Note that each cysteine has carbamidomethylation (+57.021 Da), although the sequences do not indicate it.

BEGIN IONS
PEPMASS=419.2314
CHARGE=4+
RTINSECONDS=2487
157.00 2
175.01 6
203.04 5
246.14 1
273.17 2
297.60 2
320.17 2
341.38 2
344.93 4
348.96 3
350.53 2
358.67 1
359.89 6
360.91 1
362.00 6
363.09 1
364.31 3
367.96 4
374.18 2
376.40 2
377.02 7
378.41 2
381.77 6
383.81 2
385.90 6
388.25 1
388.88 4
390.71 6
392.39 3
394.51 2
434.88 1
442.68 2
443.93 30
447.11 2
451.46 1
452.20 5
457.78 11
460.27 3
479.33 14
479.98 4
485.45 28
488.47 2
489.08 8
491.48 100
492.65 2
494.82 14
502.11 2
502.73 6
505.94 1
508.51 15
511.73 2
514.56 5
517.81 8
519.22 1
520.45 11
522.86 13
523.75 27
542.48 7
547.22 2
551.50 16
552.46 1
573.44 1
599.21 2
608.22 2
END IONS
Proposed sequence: DSTRIGSAGTVRRQAV
Posterior probability: 99%
Molecular formula: C67H120N26O24 | Calculated monoisotopic mass: 1672.8969 Da | Intensity explained: 53% | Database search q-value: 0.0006
Marked peaks: a2 (175.01) | b2 (203.04) | y8++ (443.93) | y13+++ (457.78) | b4 (460.27) | y9++ (479.33) | y14+++ (491.48) | y15+++ (520.45) | y10++ (522.86) | b11++ (523.75) | y11++ (551.50)

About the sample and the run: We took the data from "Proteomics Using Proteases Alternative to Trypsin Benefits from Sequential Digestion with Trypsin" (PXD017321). Material from Schizosaccharomyces pombe OY26 was analysed. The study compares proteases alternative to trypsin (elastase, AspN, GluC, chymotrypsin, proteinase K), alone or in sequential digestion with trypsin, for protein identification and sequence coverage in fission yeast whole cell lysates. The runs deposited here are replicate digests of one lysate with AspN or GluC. The sample: strain: oy26; material: whole cell lysate; extract: in-gel digest with AspN. Digestion enzyme: Asp-N. Fragmentation was carried out by CID, with LTQ Orbitrap Elite as the instrument. Low-resolution MS/MS; allow 0.5 m/z on fragment masses.